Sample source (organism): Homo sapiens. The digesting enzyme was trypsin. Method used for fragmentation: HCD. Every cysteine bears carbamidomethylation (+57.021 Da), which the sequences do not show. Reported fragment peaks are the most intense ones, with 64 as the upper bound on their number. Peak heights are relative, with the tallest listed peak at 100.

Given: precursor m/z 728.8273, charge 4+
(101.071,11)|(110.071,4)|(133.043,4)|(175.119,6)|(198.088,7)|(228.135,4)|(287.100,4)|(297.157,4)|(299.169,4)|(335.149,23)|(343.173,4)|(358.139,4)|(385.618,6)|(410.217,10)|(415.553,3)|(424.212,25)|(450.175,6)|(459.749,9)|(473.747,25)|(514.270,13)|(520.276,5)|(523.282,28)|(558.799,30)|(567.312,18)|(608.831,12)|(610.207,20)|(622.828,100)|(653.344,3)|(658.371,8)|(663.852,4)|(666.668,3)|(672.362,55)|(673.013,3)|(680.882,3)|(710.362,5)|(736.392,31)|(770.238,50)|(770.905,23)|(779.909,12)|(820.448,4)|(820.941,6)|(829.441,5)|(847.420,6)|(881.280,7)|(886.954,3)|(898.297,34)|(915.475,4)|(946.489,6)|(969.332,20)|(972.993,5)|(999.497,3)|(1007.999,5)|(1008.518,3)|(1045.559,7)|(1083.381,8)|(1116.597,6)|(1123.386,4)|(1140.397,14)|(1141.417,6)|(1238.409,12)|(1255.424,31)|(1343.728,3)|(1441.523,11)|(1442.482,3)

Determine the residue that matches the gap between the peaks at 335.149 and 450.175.
Here the gap is 115.026, a match for aspartate (D) with its residue mass of 115.027.

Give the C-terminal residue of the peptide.
Arginine, symbol R.

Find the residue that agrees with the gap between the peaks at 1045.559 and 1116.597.
Observed difference: 71.038. Matching residue: alanine (A). Residue mass: 71.037.

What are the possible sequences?
* GREPGGVGHVVAQVQSVDGNAQCCDCR (0.99)

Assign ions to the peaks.
101.071  immonium Q
110.071  immonium H
133.043  immonium C(cam)
175.119  y1
228.135  int QV
287.100  int DGN
299.169  int VAQ
335.149  y2
343.173  b3
385.618  y5(2+)
415.553  b13(3+)
424.212  b9(2+)
450.175  y3
473.747  b10(2+)
514.270  b11-H2O(2+)
520.276  b16(3+)
523.282  b11(2+)
558.799  b12(2+)
610.207  y4
622.828  b13(2+)
653.344  b7
663.852  b14-NH3(2+)
672.362  b14(2+)
710.362  b8
736.392  b15(2+)
770.238  y5
770.905  b16-H2O(2+)
779.909  b16(2+)
820.448  b17-H2O(2+)
829.441  b17(2+)
847.420  b9
881.280  y6-NH3
886.954  b18(2+)
898.297  y6
915.475  b19(2+)
946.489  b10
969.332  y7
999.497  b21-NH3(2+)
1007.999  b21(2+)
1045.559  b11
1083.381  y8
1116.597  b12
1123.386  y9-NH3
1140.397  y9
1238.409  y10-NH3
1255.424  y10
1343.728  b14
1441.523  y12

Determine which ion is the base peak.
Identity of m/z 622.828: b13(2+) - the first 13 residues (GREPGGVGHVVAQ), charge 2+.

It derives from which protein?
Arf-GAP with coiled-coil, ANK repeat and PH domain-containing protein 1 (ACAP1, Q15027), residues 398 to 424.

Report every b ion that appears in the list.
b3, b7, b8, b9, b10, b11, b12, b13, b14, b15, b16, b17, b18, b19 and b21.

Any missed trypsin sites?
Yes; the enzyme missed 1, after R2.